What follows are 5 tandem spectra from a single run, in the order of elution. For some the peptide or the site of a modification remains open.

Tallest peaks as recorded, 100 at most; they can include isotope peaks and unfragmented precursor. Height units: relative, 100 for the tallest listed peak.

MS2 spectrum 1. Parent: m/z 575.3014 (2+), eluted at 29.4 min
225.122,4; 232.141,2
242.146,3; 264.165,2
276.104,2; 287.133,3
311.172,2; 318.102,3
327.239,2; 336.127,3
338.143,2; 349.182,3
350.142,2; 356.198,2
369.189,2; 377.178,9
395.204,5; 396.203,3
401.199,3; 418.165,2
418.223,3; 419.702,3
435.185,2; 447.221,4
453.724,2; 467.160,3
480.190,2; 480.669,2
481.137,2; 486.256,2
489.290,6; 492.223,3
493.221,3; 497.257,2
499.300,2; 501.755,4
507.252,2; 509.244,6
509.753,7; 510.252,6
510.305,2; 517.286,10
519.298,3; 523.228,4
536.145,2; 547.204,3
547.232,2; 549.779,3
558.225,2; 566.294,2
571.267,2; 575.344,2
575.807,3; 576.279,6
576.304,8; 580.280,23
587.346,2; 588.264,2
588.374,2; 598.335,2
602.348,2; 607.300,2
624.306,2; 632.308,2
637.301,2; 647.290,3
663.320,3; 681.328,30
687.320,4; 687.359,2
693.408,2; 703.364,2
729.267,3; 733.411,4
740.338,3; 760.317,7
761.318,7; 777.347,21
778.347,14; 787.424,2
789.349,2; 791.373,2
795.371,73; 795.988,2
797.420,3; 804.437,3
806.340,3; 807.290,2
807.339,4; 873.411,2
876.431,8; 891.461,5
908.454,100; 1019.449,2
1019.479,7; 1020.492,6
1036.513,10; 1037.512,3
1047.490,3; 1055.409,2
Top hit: IQINTANYGR (prob. 99%)
Mass error: -4.8 ppm; Bond coverage: 8 of 9
Assigned peaks:
  225.122 b2-NH3
  232.141 y2
  242.146 b2
  287.133 internal NTA
  327.239 a3
  395.204 y3
  492.223 y4-NH3
  509.244 y4
  509.753 y9-H2O²⁺
  510.252 y9-H2O²⁺ 13C
  566.294 p-H2O²⁺
  580.280 y5
  663.320 y6-H2O
  681.328 y6
  795.371 y7
  908.454 y8
  1019.479 y9-NH3
  1036.513 y9
  1037.512 y9 13C

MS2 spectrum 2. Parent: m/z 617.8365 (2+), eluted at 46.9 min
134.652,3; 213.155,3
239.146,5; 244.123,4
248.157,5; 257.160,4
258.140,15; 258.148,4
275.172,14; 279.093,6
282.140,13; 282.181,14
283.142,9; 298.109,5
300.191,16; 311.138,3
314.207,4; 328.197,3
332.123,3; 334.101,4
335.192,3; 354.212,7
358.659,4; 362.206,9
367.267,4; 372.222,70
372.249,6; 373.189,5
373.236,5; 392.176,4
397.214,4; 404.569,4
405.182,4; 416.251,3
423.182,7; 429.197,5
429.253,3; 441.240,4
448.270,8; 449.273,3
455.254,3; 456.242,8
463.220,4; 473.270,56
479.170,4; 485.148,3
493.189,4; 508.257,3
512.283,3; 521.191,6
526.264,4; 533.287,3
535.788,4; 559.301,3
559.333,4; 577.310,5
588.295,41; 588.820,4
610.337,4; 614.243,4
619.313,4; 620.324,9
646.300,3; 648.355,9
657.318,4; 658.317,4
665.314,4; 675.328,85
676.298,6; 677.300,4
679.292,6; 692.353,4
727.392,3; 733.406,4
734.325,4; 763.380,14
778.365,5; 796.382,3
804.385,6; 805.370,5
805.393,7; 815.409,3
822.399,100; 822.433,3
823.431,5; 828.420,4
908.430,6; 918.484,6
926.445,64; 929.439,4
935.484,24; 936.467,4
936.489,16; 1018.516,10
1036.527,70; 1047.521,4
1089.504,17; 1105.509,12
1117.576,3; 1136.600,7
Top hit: VVTLFSDTPQK (prob. 99%)
Mass error: -1.7 ppm; Bond coverage: 8 of 10
Assigned peaks:
  257.160 y2-H2O
  258.140 y2-NH3
  275.172 y2
  282.181 b3-H2O
  300.191 b3
  314.207 internal VTL
  354.212 y3-H2O
  362.206 internal TLF
  372.222 y3
  455.254 y4-H2O
  456.242 y4-NH3
  463.220 internal LFSD
  473.270 y4
  559.301 y10-H2O²⁺
  588.295 y5
  657.318 y6-H2O
  675.328 y6
  804.385 y7-H2O
  805.370 y7-NH3
  822.399 y7
  935.484 y8
  936.489 y8 13C
  1018.516 y9-H2O
  1036.527 y9
  1117.576 y10-H2O

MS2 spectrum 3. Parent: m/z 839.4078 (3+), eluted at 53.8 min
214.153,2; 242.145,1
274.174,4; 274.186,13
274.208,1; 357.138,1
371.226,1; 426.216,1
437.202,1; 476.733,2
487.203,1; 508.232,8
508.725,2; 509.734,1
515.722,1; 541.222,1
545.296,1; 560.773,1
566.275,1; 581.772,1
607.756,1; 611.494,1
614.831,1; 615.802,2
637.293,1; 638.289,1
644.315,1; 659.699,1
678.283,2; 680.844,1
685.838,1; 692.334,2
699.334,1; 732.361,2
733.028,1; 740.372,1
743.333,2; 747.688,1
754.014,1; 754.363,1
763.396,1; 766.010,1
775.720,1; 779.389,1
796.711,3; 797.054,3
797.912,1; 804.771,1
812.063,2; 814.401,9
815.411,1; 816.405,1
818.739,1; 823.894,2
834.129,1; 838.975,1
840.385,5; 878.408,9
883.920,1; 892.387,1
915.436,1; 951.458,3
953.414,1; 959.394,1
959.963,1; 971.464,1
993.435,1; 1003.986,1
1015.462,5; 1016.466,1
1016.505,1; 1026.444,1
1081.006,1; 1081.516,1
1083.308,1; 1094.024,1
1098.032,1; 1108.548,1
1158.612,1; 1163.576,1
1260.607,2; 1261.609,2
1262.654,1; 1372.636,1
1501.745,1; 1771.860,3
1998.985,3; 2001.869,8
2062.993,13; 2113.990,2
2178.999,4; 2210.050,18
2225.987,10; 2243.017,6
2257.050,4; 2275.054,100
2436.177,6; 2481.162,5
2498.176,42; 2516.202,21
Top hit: QLPDGSFKEESAVIHGEM[Oxidation]VGDVR (prob. 90%)
Mass error: +0.1 ppm; Bond coverage: 10 of 22
Assigned peaks:
  214.153 a2
  242.145 b2
  274.186 y2
  357.138 internal PDGS
  371.226 internal SAVI
  437.202 b4-NH3
  508.232 y9²⁺
  545.296 y5
  566.275 b10²⁺
  685.838 b13-H2O²⁺
  692.334 y6
  814.401 y8-CH4SO
  815.411 y8-CH4SO 13C
  878.408 y8
  951.458 y17-NH3²⁺
  959.963 y17²⁺
  1015.462 y9
  1016.466 y9 13C
  1081.006 y20-NH3²⁺
  1081.516 y20-NH3²⁺ 13C
  1501.745 b14
  1771.860 y16
  1998.985 y19-CH4SO
  2062.993 y19
  2225.987 b21-NH3
  2243.017 b21
  2257.050 y21-H2O
  2275.054 y21
  2516.202 p

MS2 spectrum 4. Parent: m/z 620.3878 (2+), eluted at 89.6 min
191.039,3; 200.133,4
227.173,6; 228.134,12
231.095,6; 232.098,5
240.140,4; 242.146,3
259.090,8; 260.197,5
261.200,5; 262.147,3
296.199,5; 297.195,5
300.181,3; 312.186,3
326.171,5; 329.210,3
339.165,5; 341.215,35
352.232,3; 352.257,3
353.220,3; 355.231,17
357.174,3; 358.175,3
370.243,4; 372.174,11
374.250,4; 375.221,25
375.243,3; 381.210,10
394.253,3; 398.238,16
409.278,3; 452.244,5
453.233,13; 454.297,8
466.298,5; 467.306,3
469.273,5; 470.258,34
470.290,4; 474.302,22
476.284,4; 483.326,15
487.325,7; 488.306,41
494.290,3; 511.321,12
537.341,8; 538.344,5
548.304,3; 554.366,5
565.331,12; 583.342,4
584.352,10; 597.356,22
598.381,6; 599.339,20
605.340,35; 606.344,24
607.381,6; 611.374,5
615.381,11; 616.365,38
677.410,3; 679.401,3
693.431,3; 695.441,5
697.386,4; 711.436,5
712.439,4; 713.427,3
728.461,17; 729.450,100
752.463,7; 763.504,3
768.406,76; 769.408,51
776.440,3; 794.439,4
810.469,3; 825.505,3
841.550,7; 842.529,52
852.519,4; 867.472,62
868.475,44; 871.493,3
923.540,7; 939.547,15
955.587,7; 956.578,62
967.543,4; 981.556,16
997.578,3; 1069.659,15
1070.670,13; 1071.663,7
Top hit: ILGNLLQLDLK (prob. 50%) or LIGNLLQLDLK (prob. 50%)
Mass alone cannot separate the I and L versions.
Assigned peaks under the best match:
  227.173 b2
  260.197 y2
  341.215 internal NLL
  355.231 internal LLQ
  357.174 internal QLD
  370.243 a4
  375.221 y3
  381.210 b4-NH3
  398.238 b4
  469.273 internal NLLQ
  470.258 internal LQLD
  470.290 y4-H2O
  483.326 a5
  488.306 y4
  494.290 b5-NH3
  511.321 b5
  599.339 y5-NH3
  607.381 b6-NH3
  611.374 p-H2O²⁺
  616.365 y5
  711.436 y6-H2O
  712.439 y6-H2O 13C
  729.450 y6
  752.463 b7
  825.505 y7-NH3
  842.529 y7
  939.547 y8-NH3
  956.578 y8

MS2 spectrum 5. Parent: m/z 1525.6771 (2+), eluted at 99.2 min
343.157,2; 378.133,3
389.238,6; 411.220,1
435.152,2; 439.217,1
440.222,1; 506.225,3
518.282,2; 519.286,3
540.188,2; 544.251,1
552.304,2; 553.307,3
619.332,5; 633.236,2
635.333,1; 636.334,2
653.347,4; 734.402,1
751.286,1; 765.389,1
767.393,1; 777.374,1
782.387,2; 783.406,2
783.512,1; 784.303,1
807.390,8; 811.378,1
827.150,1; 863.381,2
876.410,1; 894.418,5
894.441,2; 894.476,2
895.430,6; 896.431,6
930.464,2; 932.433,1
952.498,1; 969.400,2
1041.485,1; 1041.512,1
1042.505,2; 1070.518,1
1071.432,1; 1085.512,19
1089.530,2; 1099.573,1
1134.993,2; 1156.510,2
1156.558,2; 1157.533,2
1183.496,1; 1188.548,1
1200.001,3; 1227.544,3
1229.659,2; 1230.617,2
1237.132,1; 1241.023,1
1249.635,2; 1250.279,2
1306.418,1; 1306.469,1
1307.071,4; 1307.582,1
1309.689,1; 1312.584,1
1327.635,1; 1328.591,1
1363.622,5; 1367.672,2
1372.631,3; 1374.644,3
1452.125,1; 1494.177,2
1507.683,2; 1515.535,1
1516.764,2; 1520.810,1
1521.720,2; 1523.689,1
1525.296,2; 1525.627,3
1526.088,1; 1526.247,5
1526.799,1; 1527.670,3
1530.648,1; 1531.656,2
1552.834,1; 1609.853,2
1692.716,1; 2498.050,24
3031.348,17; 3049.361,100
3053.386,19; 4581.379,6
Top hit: LNDILTEMGVTDAFSDTADFSGMTEELK (prob. 90%)
Mass error: -12.7 ppm; Bond coverage: 12 of 27
Assigned peaks:
  343.157 b3
  389.238 y3
  439.217 b4-NH3
  518.282 y4
  552.304 b5-NH3
  619.332 y5
  653.347 b6-NH3
  782.387 b7-NH3
  807.390 y7
  876.410 y8-H2O
  894.418 y8
  930.464 b8
  1041.485 y9
  1156.510 y10
  1227.544 y11
  1328.591 y12
  1530.648 y14
  1531.656 y14 13C

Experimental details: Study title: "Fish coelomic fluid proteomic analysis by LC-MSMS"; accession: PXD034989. Digestion enzyme: trypsin. Measurements were performed with timsTOF Pro as the instrument.